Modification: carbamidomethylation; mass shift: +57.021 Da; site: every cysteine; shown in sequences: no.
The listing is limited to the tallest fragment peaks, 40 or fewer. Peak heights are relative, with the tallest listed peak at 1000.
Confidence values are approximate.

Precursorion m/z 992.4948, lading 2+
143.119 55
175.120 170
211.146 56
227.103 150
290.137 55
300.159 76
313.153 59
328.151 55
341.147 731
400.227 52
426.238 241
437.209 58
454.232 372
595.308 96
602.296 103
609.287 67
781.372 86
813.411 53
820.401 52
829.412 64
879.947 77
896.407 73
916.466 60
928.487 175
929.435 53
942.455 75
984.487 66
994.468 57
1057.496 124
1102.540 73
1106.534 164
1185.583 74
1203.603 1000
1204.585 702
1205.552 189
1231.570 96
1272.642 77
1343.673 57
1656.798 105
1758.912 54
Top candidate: (fo)-DAIPENLPPLTADFAEDK - long shot, 30%
Neutral mass: 1982.975 Da
Fragment matches:
143.119 55 "unknown"
175.120 170 "unknown"
211.146 56 "unknown"
227.103 150 "unknown"
290.137 55 "unknown"
300.159 76 "a3"
313.153 59 "unknown"
328.151 55 "b3"
341.147 731 "internal PEN"
400.227 52 "unknown"
426.238 241 "unknown"
437.209 58 "unknown"
454.232 372 "internal IPEN"
595.308 96 "internal PPLTAD"
602.296 103 "y11^2+"
609.287 67 "y5"
781.372 86 "b7"
813.411 53 "unknown"
820.401 52 "y15-NH3^2+"
829.412 64 "unknown"
879.947 77 "unknown"
896.407 73 "y8"
916.466 60 "unknown"
928.487 175 "unknown"
929.435 53 "unknown"
942.455 75 "unknown"
984.487 66 "unknown"
994.468 57 "unknown"
1057.496 124 "unknown"
1102.540 73 "unknown"
1106.534 164 "y10"
1185.583 74 "y11-H2O"
1203.603 1000 "y11"
1204.585 702 "unknown"
1205.552 189 "unknown"
1231.570 96 "unknown"
1272.642 77 "unknown"
1343.673 57 "unknown"
1656.798 105 "y15"
1758.912 54 "unknown"

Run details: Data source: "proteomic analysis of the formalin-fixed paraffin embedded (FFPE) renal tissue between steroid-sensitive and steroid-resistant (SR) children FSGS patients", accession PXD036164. Species of origin: Homo sapiens. Conditions of this sample: material: kidney biopsy, formalin-fixed paraffin-embedded; clinical group: focal segmental glomerulosclerosis (children). Digestion enzyme: trypsin. MS/MS on Q Exactive HF, fragmentation by HCD.